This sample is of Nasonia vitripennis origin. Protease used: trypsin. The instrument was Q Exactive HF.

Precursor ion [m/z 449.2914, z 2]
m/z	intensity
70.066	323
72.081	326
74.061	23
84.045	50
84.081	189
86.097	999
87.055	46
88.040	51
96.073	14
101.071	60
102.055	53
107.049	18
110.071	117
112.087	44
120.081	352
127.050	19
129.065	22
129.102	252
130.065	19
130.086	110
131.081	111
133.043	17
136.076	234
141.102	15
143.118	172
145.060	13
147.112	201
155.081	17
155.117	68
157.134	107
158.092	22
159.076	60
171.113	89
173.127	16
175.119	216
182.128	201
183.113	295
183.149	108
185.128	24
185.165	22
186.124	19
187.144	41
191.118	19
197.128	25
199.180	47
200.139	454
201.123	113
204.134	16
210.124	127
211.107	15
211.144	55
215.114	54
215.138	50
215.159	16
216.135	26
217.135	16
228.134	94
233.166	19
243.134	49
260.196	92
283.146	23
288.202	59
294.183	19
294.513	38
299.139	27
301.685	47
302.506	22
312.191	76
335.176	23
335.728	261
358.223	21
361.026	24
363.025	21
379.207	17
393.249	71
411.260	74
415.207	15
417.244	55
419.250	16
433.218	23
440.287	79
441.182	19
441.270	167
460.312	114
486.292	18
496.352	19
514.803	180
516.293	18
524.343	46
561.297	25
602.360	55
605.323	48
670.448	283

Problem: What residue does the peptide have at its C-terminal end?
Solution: Lysine (K)

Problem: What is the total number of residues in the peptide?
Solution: 8 residues.

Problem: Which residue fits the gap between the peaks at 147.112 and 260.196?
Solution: Spacing 113.084 -> leucine or isoleucine (L/I), residue mass 113.084.

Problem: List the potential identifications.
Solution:
1. QVPITVLK (85%)
2. other (15%)

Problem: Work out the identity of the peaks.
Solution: y(1) = 147.112, y(2) = 260.196, y(4) = 460.312, y(6) = 670.448, y(6)^2+ = 335.728, b(2) = 228.134, y(1)-H2O = 129.102, y(1)-NH3 = 130.086, b(2)-H2O = 210.124, b(2)-NH3 = 211.107, a(1) = 101.071, a(2) = 200.139, precursor-H2O^2+ = 440.287, int(TV-CO) = 173.127, int(TV-H2O) = 183.113, int(PI-CO) = 183.149, int(IT-CO) = 187.144, int(VP) = 197.128, int(TV) = 201.123, int(PI) = 211.144, int(IT) = 215.138, int(PIT-H2O) = 294.183, int(PIT) = 312.191, int(VPIT) = 411.260, int(PITVL) = 524.343, immonium P = 70.066, immonium V = 72.081, immonium T = 74.061, immonium Q-NH3 = 84.045, immonium K-NH3 = 84.081, immonium L/I = 86.097

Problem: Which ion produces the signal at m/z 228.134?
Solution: The peak at m/z 228.134 is the ion b(2), which here means the first 2 residues (QV), charge 1+.

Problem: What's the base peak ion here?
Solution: m/z 86.097 represents immonium L/I, namely the immonium ion of leucine or isoleucine.